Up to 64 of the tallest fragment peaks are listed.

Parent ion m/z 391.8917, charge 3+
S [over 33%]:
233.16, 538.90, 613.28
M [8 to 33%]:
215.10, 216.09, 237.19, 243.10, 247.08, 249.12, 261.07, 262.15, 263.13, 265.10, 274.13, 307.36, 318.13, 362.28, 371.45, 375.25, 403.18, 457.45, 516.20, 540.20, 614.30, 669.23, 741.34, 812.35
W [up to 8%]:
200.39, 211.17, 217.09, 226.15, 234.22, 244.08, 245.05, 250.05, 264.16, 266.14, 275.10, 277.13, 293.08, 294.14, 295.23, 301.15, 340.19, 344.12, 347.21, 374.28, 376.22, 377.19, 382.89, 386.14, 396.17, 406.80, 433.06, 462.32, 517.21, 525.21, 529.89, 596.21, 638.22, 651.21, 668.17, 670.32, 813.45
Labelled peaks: 274.13 is y2 | 403.18 is y3 | 516.20 is y4 | 613.28 is y5 | 307.36 is y5^2 | 741.34 is y6 | 371.45 is y6^2 | 812.35 is y7 | 406.80 is y7^2 | 457.45 is y8^2 | 538.90 is y9^2 | 261.07 is b2 | 433.06 is b4 | 243.10 is b2-18 | 344.12 is b3-18 | 233.16 is a2 | 362.28 is y6-18^2 or b3 | 517.21 is y4 M+1 | 614.30 is y5 M+1 | 813.45 is y7 M+1
Shortlist:
1. PYTAKPLEVR - almost certain, 99%
Monoisotopic mass: 1172.6554 Da | Mass error: -1.8 ppm | Explained intensity: 56% | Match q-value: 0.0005 | From protein: Large ribosomal subunit protein uL16 (rplP, P14577) | Position in protein: 73-82 | Taxon: Bacillus subtilis | Observed mass: 1172.653 Da

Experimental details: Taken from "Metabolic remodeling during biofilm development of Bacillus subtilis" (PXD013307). This sample is of Bacillus subtilis subsp. subtilis NCIB 3610 = ATCC 6051 = DSM 10 origin. Sample details: strain: NCIB 3610; material: pellicle biofilm cells; time: 32 h. Digestion protease: trypsin. Fragmentation: HCD. Fragments were measured at unit resolution, so match them within 0.5 m/z.